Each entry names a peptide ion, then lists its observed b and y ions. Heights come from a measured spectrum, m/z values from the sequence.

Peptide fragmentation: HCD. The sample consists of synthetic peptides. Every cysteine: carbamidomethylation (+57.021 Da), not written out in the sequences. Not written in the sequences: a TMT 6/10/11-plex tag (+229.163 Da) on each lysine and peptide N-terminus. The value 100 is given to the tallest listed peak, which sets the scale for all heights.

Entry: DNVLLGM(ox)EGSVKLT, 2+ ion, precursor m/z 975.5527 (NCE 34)
345.197	52	b(1)
459.240	64	b(2)
558.308	93	b(3)
590.407	37	y(3)
671.393	100	b(4)
689.476	13	y(4)
776.508	7	y(5)
784.477	60	b(5)
833.529	23	y(6)
841.498	21	b(6)
859.482	22	b(12)++
916.024	11	b(13)++
962.572	13	y(7)
988.534	4	b(7)
1109.607	2	y(8)
1117.576	3	b(8)
1166.629	10	y(9)
1261.630	2	b(10)
1279.713	6	y(10)
1360.698	2	b(11)
1392.797	3	y(11)
1605.908	2	y(13)

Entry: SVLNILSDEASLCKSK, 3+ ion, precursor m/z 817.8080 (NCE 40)
317.202	48	b(1)
376.276	22	y(1)
410.786	4	y(3)++
416.271	52	b(2)
463.308	23	y(2)
490.802	9	y(4)++
529.355	44	b(3)
547.344	8	y(5)++
590.860	11	y(6)++
626.378	15	y(7)++
643.398	100	b(4)
690.900	20	y(8)++
748.413	4	y(9)++
756.482	51	b(5)
791.929	9	y(10)++
820.566	10	y(3)
848.471	14	y(11)++
869.566	22	b(6)
905.013	5	y(12)++
956.598	5	b(7)
962.035	4	y(13)++
980.596	20	y(4)
995.058	2	b(14)++
1018.577	5	y(14)++
1038.574	1	b(15)++
1068.111	2	y(15)++
1071.625	18	b(8)
1093.680	11	y(5)
1180.712	14	y(6)
1200.667	10	b(9)
1251.750	10	y(7)
1271.704	4	b(10)
1358.736	4	b(11)
1380.792	6	y(8)
1495.819	3	y(9)
1582.851	10	y(10)
1695.935	5	y(11)

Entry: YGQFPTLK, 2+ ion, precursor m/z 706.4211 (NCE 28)
376.276	35	y(1)
393.234	33	b(1)
450.255	11	b(2)
489.360	13	y(2)
578.314	38	b(3)
590.407	4	y(3)
687.460	100	y(4)
725.382	71	b(4)
834.529	25	y(5)
923.482	5	b(6)
962.587	4	y(6)
1019.609	27	y(7)
1036.567	15	b(7)

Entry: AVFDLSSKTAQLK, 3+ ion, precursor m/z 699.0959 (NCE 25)
301.207	11	b(1)
376.276	15	y(1)
400.276	15	b(2)
489.360	5	y(2)
547.344	5	b(3)
573.884	4	y(6)++
617.418	13	y(3)
653.892	19	b(8)++
660.916	5	y(8)++
662.371	52	b(4)
688.456	5	y(4)
704.416	11	b(9)++
717.458	100	y(9)++
739.935	13	b(10)++
774.972	6	y(10)++
775.455	10	b(5)
789.503	9	y(5)
803.964	18	b(11)++
848.506	23	y(11)++
860.506	17	b(12)++
898.040	15	y(12)++

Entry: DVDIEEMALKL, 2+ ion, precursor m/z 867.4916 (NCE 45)
345.197	65	b(1)
444.266	17	b(2)
489.360	19	y(2)
559.292	100	b(3)
602.444	8	y(3)
672.377	15	b(4)
673.481	7	y(4)
801.419	25	b(5)
804.521	6	y(5)
930.462	39	b(6)
1061.502	17	b(7)
1132.539	12	b(8)

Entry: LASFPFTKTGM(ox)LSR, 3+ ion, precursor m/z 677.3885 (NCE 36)
175.119	75	y(1)
262.151	13	y(2)
343.254	75	b(1)
375.235	13	y(3)
414.291	48	b(2)
501.323	63	b(3)
519.302	2	y(7)++
569.826	4	y(8)++
579.292	4	y(5)
648.392	100	b(4)
675.913	38	b(8)++
680.340	6	y(6)
691.887	19	y(10)++
726.437	17	b(9)++
745.445	2	b(5)
754.948	25	b(10)++
765.421	6	y(11)++
808.937	10	y(12)++
828.465	12	b(11)++
844.456	19	y(13)++
885.007	8	b(12)++
892.513	12	b(6)
928.523	12	b(13)++
993.561	6	b(7)
1037.598	2	y(7)
1138.645	2	y(8)
1382.766	4	y(10)
1655.923	6	b(11)

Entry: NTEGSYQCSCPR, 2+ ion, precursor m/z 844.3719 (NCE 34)
272.172	54	y(2)
344.213	99	b(1)
445.261	51	b(2)
574.303	100	b(3)
631.325	37	b(4)
718.357	54	b(5)
807.324	33	y(6)
881.420	25	b(6)
970.387	32	y(7)
1009.479	53	b(7)
1114.440	76	y(9)
1243.483	39	y(10)
1344.531	59	y(11)
1416.572	26	b(10)

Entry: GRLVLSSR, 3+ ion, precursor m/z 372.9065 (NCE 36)
175.119	100	y(1)
222.150	53	b(2)++
231.637	1	y(4)++
262.151	12	y(2)
278.692	7	b(3)++
287.192	10	b(1)
328.226	15	b(4)++
349.183	67	y(3)
384.768	10	b(5)++
415.764	1	y(7)++
428.284	14	b(6)++
462.267	96	y(4)
471.800	13	b(7)++
561.336	39	y(5)
655.445	2	b(4)
674.420	22	y(6)
768.529	1	b(5)

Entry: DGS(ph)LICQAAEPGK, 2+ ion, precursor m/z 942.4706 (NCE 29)
345.197	16	b(1)
376.276	32	y(1)
402.219	5	b(2)
433.297	4	y(2)
530.350	100	y(3)
569.217	1	b(3)
659.393	15	y(4)
730.430	15	y(5)
795.385	9	b(5)
801.467	11	y(6)
929.525	5	y(7)
1083.474	3	b(7)
1089.556	10	y(8)
1154.511	2	b(8)
1202.640	4	y(9)
1225.549	2	b(9)
1315.724	3	y(10)
1354.591	5	b(10)